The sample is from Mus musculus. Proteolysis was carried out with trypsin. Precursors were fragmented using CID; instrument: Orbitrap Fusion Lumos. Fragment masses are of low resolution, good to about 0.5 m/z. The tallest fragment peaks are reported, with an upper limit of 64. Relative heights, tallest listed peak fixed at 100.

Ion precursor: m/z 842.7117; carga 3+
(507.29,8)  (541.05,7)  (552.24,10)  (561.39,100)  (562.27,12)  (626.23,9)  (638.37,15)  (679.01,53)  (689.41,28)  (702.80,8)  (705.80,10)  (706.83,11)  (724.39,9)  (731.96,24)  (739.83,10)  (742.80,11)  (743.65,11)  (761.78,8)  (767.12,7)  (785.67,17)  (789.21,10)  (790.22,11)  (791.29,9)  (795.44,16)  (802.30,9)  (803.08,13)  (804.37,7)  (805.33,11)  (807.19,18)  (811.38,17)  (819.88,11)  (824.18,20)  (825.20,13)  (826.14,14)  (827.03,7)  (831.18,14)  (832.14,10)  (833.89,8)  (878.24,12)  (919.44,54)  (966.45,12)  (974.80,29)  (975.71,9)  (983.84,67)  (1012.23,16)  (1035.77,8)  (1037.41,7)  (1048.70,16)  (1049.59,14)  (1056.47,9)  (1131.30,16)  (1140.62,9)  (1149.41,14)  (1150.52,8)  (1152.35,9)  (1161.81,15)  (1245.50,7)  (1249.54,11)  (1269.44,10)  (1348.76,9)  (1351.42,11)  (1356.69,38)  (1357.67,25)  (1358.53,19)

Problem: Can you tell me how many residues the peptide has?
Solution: It contains 22 residues.

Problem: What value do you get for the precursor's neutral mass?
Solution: Mass (neutral) 2525.113 Da, computed as (m/z − 1.00728) × 3.

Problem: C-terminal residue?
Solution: Lysine, K.

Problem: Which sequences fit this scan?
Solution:
1. KPFM[Oxidation]LDEEGDAQTEETQPSETK - 99%

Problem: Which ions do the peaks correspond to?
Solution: 561.39 is y5, 689.41 is y6, 919.44 is y8, 1048.70 is y9, 1149.41 is y10, 1348.76 is y12, 1249.54 is b11, 739.83 is b13++, 804.37 is b14++, 983.84 is b17++, 562.27 is y5 13C, 1150.52 is y10 13C